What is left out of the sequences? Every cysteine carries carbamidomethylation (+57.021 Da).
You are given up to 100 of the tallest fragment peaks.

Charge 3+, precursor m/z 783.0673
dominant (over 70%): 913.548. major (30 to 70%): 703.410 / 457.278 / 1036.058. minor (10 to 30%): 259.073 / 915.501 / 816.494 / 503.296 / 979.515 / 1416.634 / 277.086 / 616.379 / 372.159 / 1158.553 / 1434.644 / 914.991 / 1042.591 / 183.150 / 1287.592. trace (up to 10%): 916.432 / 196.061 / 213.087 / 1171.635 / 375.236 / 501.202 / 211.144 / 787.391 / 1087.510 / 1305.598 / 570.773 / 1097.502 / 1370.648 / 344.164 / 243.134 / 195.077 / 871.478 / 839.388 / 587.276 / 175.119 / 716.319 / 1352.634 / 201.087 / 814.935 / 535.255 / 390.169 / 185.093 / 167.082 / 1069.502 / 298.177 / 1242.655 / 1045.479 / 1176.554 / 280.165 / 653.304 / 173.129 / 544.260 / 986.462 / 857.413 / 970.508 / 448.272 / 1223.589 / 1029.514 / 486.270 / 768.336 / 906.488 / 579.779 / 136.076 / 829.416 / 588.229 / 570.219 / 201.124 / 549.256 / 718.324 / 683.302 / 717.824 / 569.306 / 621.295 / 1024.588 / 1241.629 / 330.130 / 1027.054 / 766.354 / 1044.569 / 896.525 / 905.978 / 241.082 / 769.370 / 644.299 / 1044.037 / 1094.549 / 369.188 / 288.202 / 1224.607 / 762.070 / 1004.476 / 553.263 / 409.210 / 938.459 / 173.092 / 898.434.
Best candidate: EM(ox)LESIRETAEEPLSIQSLR (confidence 99%)
Formula: C98H167N27O37S; Explained intensity: 79%; Source protein: BBSome complex member BBS1 (BBS1, Q8NFJ9); Residues: 154-173; Taxon: Homo sapiens; Observed mass: 2346.180 Da; Residues the ladder does not order: E1-M2, R7-E8
Peaks accounted for: 175.119: y1, 288.202: y2, 375.236: y3, 503.296: y4, 616.379: y5, 703.410: y6, 816.494: y7, 913.548: y8, 457.278: y8++, 1042.591: y9, 1171.635: y10, 814.935: y14++, 871.478: y15++, 914.991: y16++, 979.515: y17++, 1036.058: y18++, 277.086: b2, 390.169: b3, 1004.476: b8, 553.263: b9++, 1176.554: b10, 1305.598: b11, 653.304: b11++, 1434.644: b12, 717.824: b12++, 766.354: b13++, 486.270: y4-NH3, 896.525: y8-NH3, 448.272: y8-H2O++, 1024.588: y9-H2O, 906.488: y16-NH3++, 970.508: y17-H2O++, 1027.054: y18-H2O++, 213.087: b2-CH4SO, 259.073: b2-H2O, 372.159: b3-H2O, 501.202: b4-H2O, 588.229: b5-H2O, 857.413: b7-H2O, 986.462: b8-H2O, 1087.510: b9-H2O, 544.260: b9-H2O++, 1158.553: b10-H2O, 579.779: b10-H2O++, 1287.592: b11-H2O, 644.299: b11-H2O++, 1370.648: b12-CH4SO, 1416.634: b12-H2O, 173.092: int(TA), 173.129: int(SI-CO), 183.150: int(PL-CO), 201.087: int(AE), 201.124: int(SI), 211.144: int(PL), 243.134: int(LE), 280.165: int(PLS-H2O), 298.177: int(PLS), 330.130: int(AEE), 718.324: b12++ 13C

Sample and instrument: Sample from Homo sapiens. The peptides result from digestion with trypsin. Spectra were acquired by HCD fragmentation.